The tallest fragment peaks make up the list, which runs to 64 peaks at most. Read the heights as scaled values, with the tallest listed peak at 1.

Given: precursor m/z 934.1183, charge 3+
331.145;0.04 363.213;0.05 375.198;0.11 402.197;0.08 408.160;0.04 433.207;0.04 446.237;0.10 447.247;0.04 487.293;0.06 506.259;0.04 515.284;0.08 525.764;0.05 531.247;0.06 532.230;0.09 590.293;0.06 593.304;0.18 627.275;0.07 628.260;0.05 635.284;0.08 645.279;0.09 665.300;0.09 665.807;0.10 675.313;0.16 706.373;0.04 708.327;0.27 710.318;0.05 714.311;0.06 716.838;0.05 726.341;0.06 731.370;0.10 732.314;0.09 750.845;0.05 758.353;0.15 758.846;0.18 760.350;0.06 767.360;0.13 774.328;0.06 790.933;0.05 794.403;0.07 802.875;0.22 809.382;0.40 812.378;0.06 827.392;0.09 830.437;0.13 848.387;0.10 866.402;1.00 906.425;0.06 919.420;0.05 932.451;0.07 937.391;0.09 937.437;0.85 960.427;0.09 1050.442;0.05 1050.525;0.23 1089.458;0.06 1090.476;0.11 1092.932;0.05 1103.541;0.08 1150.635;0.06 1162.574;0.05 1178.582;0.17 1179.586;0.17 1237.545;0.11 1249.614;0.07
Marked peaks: 866.40 is y8, 937.44 is y9, 809.38 is y7, 708.33 is y6, 1050.53 is y10, 593.30 is y5, 1178.58 is y11, 1179.59 is y11+i, 375.20 is y3, 446.24 is y4, 848.39 is y8-H2O, 645.28 is b6, 827.39 is b8-H2O, 732.31 is b7, 960.43 is b9, 402.20 is internal TTAQ, 627.28 is b6-H2O, 1249.61 is y12, 531.25 is b5, 714.31 is b7-H2O, 1089.46 is b10, 525.76 is y10^2, 919.42 is y9-H2O, 628.26 is b6-NH3
Putative peptide: SVTDQNSLDEFLTTAQLAGTDFAAER (99%)
Theoretical neutral mass: 2799.3199 Da
Mass error: +4.7 ppm
Matched intensity: 58%
Cleavages seen: 15 of 25
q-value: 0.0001
Residues whose order the peaks leave open: S1-Q5, L8-D9, F11-T14, A24-R26
Likely co-fragmented peptide: MFELELSWVGQLNDGK/2 at m/z 933.46, with 408.16 is b3, 433.21 is y4, 731.37 is y7, 830.44 is y8, 1103.54 is y10

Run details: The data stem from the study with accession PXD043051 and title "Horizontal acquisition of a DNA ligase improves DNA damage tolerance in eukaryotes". Taxon: Adineta vaga. Sample conditions: material: whole animal soluble protein extract. The proteins were cleaved with trypsin. Instrument used: timsTOF Pro.